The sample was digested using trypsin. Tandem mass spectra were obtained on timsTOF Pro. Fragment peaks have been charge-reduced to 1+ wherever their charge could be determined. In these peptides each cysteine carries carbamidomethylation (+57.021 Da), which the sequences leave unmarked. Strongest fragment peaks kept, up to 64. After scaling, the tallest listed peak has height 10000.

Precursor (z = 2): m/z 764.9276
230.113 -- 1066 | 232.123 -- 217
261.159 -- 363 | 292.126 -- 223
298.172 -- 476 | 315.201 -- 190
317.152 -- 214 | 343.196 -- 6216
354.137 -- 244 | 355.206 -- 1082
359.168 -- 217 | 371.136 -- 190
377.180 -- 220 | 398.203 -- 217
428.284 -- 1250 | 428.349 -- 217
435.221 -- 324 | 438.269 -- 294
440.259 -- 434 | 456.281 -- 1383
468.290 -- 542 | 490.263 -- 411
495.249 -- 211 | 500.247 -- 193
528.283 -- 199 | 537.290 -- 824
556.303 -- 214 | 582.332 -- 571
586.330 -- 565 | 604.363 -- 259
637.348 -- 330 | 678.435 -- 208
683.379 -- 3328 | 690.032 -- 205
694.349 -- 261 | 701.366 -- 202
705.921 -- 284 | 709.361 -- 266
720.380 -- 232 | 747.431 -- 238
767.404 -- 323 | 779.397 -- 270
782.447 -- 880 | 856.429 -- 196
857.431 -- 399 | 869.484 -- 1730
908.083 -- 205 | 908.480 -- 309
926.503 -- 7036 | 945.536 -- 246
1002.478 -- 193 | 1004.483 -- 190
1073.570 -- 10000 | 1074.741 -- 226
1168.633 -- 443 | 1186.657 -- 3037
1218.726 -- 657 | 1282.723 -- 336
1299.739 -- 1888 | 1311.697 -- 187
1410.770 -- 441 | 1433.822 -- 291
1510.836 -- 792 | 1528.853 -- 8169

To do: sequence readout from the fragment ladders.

Precursor record: m/z 764.9276 | charge 2+ | neutral mass 1527.841 Da.

The y series is read from the C-terminus and starts from water plus a proton (19.018):
y 355.206: +336.188 = residues left unassigned
y 468.290: +113.084 = L/I
y 582.332: +114.042 = N
y 683.379: +101.047 = T
y 782.447: +99.068 = V
y 869.484: +87.037 = S
y 926.503: +57.019 = G
y 1073.570: +147.067 = F
y 1186.657: +113.087 = L/I
y 1299.739: +113.082 = L/I
Final y -> MH+: 229.11 = a gap that could be Q + T

From the N-terminus, the b series, with one proton (1.007) as its origin:
b2 230.113: +229.106 = a gap that could be Q + T
b3 343.196: +113.083 = L/I
b4 456.281: +113.085 = L/I
b 1311.697: +855.416 = residues left unassigned
From the last b ion to the whole peptide (MH+ - H2O): 199.14 = a gap that could be A + K

b 1311.697 plus y 355.206 differs from the neutral mass plus two protons by 137.05 = H

What the steps support is (229.106 Da)LLFGSVTNLH(199.14 Da); they leave the rest open. Leu and Ile weigh the same, so both are written L.

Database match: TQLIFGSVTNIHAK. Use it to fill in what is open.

TQ weighs 229.106, for the gap of 229.106.
AK weighs 199.132, for the gap of 199.14.
Calculated mass 1527.841 Da; observed 1527.841 Da.

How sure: very high, 99%
Peak annotations: 230.113 is b2; 261.159 is int. IF; 292.126 is int. FGS; 315.201 is a3; 343.196 is b3; 355.206 is y3; 428.284 is a4; 438.269 is b4-H2O; 456.281 is b4; 468.290 is y4; 528.283 is y10-H2O^2; 537.290 is y10^2; 582.332 is y5; 683.379 is y6; 782.447 is y7; 869.484 is y8; 908.480 is y9-H2O; 926.503 is y9; 1073.570 is y10; 1168.633 is y11-H2O; 1186.657 is y11; 1282.723 is y12-NH3; 1299.739 is y12; 1311.697 is b12; 1410.770 is y13-NH3